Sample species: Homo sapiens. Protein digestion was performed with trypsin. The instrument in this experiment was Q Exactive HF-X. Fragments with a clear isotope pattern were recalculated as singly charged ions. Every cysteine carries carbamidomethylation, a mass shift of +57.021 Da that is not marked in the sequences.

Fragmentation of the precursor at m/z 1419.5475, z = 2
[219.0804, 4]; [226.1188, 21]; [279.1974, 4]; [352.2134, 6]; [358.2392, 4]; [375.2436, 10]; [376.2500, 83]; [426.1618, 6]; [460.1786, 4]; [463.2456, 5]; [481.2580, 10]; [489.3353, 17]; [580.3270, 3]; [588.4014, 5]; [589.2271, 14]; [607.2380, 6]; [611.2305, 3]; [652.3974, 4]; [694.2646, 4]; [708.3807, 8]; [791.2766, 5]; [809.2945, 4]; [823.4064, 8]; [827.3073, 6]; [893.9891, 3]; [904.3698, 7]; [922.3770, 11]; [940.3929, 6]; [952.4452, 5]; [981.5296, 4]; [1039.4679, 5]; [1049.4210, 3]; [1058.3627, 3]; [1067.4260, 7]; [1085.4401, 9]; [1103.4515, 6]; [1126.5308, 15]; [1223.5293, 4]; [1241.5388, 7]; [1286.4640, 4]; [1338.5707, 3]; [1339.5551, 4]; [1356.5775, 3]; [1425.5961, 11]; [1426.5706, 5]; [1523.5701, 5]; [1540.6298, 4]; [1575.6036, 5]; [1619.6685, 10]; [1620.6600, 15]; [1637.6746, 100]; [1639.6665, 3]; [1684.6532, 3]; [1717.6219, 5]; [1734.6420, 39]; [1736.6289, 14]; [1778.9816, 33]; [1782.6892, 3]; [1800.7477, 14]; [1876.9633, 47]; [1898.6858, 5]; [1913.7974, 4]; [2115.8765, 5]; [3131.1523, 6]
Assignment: ESTGSYSDLYPDS(+79.97)DDSSEDQVENSK(+4.03) (confidence 0.99)
Modifications: phosphorylation on S13 and a SILAC label on K25
Formula: C111H161[2H]4N28O57P
Theoretical neutral mass: 2837.0862 Da
Error: -2.0 ppm
Bond coverage: 14 of 24
From protein: Ubiquitin carboxyl-terminal hydrolase 34 (USP34, Q70CQ2)
Protein positions: 1457-1481
Taxon: Homo sapiens
Neutral mass: 2837.080 Da
Order taken from the database: E1-D8, P11-D12, N23-K25
Fragment annotation:
352.2134: y3
463.2456: y4-H2O
481.2580: y4
580.3270: y5
607.2380: b6-H2O
694.2646: b7-H2O
708.3807: y6
809.2945: b8-H2O
823.4064: y7
827.3073: b8
922.3770: b9-H2O
940.3929: b9
952.4452: y8
1039.4679: y9
1085.4401: b10-H2O
1103.4515: b10
1126.5308: y10
1223.5293: y11-H2O
1241.5388: y11
1338.5707: y12-H2O
1339.5551: y12-NH3
1356.5775: y12
1425.5961: y13-H3PO4
1523.5701: y13
1540.6298: y14-H3PO4
1637.6746: y15-H3PO4
1717.6219: y15-H2O
1800.7477: y16-H3PO4
1898.6858: y16
1913.7974: y17-H3PO4
2115.8765: y19-H3PO4